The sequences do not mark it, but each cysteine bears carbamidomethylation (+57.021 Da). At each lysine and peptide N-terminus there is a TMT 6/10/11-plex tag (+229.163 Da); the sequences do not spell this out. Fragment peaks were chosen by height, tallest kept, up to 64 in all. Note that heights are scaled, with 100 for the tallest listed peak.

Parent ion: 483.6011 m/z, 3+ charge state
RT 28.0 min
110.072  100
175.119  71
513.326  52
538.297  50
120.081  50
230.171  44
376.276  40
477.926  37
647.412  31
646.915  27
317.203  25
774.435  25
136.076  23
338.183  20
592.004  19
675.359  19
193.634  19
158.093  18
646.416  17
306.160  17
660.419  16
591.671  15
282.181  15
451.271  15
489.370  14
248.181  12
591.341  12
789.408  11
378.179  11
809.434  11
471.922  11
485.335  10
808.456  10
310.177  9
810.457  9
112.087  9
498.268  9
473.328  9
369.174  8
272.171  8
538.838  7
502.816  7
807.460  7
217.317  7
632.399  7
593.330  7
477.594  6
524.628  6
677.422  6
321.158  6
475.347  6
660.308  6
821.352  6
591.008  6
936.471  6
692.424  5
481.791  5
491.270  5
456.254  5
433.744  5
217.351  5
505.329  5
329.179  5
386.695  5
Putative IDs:
1. SPVFNHSLYR (99%)
PTMs: only the fixed ones; Elemental formula: C64[13C]4H102N17[15N]O17; Theoretical neutral mass: 1447.7775 Da; Precursor mass error: +2.7 ppm; Share of listed intensity explained: 57%; Bonds covered: 8 of 9; From protein: Mediator of RNA polymerase II transcription subunit 15 (Med15, A6JSK4); Organism: Rattus norvegicus; Observed mass: 1447.781 Da; Order taken from the database: P2-V3
Labelled peaks: [(110.07, "imm. H"), (112.09, "imm. R-NH3"), (120.08, "imm. F"), (136.08, "imm. Y"), (158.09, "y1-NH3"), (175.12, "y1"), (230.17, "tag ion"), (317.20, "b1"), (321.16, "y2-NH3"), (329.18, "y5-H2O 2+"), (338.18, "y2"), (386.70, "y6-NH3 2+"), (451.27, "y3"), (456.25, "b6 2+"), (477.59, "precursor-H2O 3+"), (477.93, "precursor-NH3 3+"), (485.34, "a3"), (513.33, "b3"), (538.30, "y4"), (675.36, "y5"), (774.44, "b5"), (789.41, "y6"), (936.47, "y7")]

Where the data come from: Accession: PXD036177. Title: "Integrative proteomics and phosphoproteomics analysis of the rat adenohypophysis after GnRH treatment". Organism: Rattus norvegicus. Sample details: material: adenohypophysis; multiplexed conditions: negative control and GnRH (gonadorelin) treated. The digest was prepared with trypsin. The peptide ions were fragmented by HCD; the mass spectrometer was Q Exactive HF.